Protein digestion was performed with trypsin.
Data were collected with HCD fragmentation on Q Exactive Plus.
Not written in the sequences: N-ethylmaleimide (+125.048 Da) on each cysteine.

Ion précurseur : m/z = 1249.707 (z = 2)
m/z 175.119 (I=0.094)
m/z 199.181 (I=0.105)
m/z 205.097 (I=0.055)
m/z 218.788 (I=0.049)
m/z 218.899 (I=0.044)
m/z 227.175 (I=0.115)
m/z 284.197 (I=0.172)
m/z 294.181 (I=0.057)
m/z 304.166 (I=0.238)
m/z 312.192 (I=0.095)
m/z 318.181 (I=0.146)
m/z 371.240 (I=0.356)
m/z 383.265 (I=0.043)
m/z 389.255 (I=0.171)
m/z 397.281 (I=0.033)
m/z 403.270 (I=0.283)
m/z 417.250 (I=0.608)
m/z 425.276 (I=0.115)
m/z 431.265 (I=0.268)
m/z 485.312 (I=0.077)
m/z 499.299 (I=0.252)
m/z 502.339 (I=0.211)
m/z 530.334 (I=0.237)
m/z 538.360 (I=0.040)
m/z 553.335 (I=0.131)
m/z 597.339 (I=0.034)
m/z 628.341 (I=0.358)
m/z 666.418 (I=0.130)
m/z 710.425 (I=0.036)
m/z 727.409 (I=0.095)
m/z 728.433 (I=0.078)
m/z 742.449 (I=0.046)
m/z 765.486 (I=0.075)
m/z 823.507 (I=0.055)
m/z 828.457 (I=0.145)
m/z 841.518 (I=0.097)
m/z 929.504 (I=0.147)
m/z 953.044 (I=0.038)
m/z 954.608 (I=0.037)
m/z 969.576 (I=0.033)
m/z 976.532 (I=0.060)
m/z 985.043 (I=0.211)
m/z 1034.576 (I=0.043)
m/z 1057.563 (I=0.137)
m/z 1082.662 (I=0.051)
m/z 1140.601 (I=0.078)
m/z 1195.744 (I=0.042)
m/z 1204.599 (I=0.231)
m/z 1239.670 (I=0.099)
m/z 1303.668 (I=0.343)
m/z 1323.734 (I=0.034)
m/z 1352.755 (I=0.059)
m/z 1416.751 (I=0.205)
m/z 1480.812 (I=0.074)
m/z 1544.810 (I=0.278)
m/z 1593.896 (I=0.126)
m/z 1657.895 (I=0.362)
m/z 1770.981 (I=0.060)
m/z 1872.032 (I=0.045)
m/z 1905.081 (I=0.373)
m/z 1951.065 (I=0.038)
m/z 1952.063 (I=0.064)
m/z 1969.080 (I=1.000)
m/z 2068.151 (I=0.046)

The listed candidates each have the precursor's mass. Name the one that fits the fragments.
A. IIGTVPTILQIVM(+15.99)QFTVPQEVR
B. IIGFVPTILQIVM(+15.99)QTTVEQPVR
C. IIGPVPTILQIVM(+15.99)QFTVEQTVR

B (IIGFVPTILQIVM(+15.99)QTTVEQPVR). Compare the matched b and y ions: 6 for A, 28 for B and 3 for C.

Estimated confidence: confident, 99%
Assigned peaks: 175.119 y1; 371.240 y3; 499.299 y4; 628.341 y5; 727.409 y6; 828.457 y7; 929.504 y8; 1057.563 y9; 1204.599 y10; 1303.668 y11; 1416.751 y12; 1544.810 y13; 1657.895 y14; 1770.981 y15; 1872.032 y16; 1969.080 y17; 985.043 y17^2; 2068.151 y18; 1034.576 y18^2; 227.175 b2; 284.197 b3; 431.265 b4; 530.334 b5; 728.433 b7; 841.518 b8; 954.608 b9; 1082.662 b10; 1195.744 b11; 1140.601 y10-CH4SO; 1239.670 y11-CH4SO; 1352.755 y12-CH4SO; 1480.812 y13-CH4SO; 1593.896 y14-CH4SO; 1905.081 y17-CH4SO; 1951.065 y17-H2O; 1952.063 y17-NH3; 953.044 y17-CH4SO^2; 976.532 y17-NH3^2; 710.425 b7-H2O; 823.507 b8-H2O; 199.181 a2; 403.270 a4; 502.339 a5; 205.097 int(GF); 294.181 int(PTI-H2O); 304.166 int(GFV); 312.192 int(PTI); 318.181 int(IGF); 417.250 int(IGFV); 425.276 int(PTIL); 553.335 int(PTILQ); 666.418 int(PTILQI)